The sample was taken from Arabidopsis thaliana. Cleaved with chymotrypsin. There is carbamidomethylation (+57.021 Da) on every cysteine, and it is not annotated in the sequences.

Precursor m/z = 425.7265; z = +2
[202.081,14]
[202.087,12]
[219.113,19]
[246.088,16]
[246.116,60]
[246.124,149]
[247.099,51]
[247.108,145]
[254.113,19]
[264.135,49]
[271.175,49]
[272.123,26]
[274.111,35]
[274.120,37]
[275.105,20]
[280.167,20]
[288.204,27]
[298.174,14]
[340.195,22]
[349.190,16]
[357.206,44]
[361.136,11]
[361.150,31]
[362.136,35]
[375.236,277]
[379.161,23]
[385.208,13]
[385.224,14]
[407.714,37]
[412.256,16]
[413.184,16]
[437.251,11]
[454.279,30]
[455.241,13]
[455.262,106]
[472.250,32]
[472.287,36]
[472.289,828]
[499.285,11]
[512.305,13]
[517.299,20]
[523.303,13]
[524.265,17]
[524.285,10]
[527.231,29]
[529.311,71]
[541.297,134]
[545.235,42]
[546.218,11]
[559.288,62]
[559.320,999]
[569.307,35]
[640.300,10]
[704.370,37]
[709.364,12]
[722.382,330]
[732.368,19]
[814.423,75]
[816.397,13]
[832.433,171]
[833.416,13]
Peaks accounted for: y2 +LR (288.204), y3 +S (375.236), y4 +P (472.289), y5 +S (559.320), y5^2 (280.167), y6 +Y (722.382), b3 +QYS (379.161), y2-NH3 (271.175), y4-H2O (454.279), y4-NH3 (455.262), y6-H2O (704.370), b2-H2O (274.120), b2-NH3 (275.105), b3-H2O (361.150), b3-NH3 (362.136), b5-H2O (545.235), b5-NH3 (546.218), a2 (264.135), int(SPS-H2O) (254.113), int(SPS) (272.123), int(PSL) (298.174), int(SPSL) (385.208)
Candidate sequences:
1. QYSPSLR, probability 99%
Molecular formula: C37H59N11O12
Calculated monoisotopic mass: 849.4345 Da
Precursor mass error: +4.7 ppm
Backbone bonds with an ion: 5 of 6
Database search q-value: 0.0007